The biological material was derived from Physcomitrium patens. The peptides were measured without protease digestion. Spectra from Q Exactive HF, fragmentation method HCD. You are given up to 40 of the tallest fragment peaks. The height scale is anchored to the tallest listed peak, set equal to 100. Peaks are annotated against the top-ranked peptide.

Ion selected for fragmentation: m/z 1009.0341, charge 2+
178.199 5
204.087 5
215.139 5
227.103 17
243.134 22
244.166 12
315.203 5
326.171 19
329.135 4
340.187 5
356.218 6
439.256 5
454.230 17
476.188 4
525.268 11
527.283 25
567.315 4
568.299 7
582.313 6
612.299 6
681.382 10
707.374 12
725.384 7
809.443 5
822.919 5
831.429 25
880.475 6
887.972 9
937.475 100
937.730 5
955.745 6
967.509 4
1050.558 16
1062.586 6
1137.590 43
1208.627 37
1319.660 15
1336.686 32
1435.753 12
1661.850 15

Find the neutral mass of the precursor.
2016.054 Da, obtained as 2 × (m/z − 1.00728).

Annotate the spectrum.
244.166 -> y_2 | 315.203 -> y_3 | 527.283 -> y_5 | 937.475 -> y_9 | 1050.558 -> y_10 | 1137.590 -> y_11 | 1208.627 -> y_12 | 1336.686 -> y_13 | 1435.753 -> y_14 | 1661.850 -> y_16 | 831.429 -> y_16²⁺ | 887.972 -> y_17²⁺ | 243.134 -> b_2 | 356.218 -> b_3 | 582.313 -> b_5 | 681.382 -> b_6 | 809.443 -> b_7 | 880.475 -> b_8 | 967.509 -> b_9 | 1319.660 -> y_13-NH3 | 822.919 -> y_16-NH3²⁺ | 1062.586 -> b_10-H2O | 215.139 -> a_2 | 227.103 -> internal-PE | 326.171 -> internal-PEV | 340.187 -> internal-ELP | 439.256 -> internal-LPEV | 454.230 -> internal-PEVQ | 525.268 -> internal-PEVQA | 612.299 -> internal-PEVQAS

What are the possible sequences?
LELPEVQASLPANQPDAPK, near certain